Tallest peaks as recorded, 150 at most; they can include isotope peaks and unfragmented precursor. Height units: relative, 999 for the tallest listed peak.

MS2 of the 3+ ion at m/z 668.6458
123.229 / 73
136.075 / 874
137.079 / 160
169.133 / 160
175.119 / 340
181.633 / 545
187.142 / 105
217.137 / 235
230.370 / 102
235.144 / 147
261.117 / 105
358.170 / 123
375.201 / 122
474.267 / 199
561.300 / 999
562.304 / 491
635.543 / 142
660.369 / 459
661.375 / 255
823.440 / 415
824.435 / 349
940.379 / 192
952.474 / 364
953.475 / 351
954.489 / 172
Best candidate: IMEEADSYIEYVSVAER
P(correct): 0.90
Mods: none; Chemical formula: C87H134N20O32S; Calculated monoisotopic mass: 2002.9194 Da; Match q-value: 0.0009; Source protein: DEAD-box ATP-dependent RNA helicase 35 (RH35, Q9LU46); Position in protein: 4-20; Observed mass: 2002.916 Da
Fragment annotation: 136.075 Imm-Y, 137.079 Imm-Y isotope, 175.119 y1+, 217.137 a2+, 358.170 y3-NH3+, 375.201 y3+, 474.267 y4+, 561.300 y5+, 562.304 y5+ isotope, 660.369 y6+, 661.375 y6+ isotope, 823.440 y7+, 952.474 y8+, 953.475 y8+ isotope

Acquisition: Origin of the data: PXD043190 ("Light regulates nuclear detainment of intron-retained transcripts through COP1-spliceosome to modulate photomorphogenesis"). In terms of species, the sample is from Arabidopsis thaliana. Sample conditions: genotype: DCS2 overexpression (YFP tag); treatment: immunoprecipitation bait DCS2 (YFP tag). Proteolysis: trypsin. MS2 spectra: HCD, acquired on Orbitrap Fusion.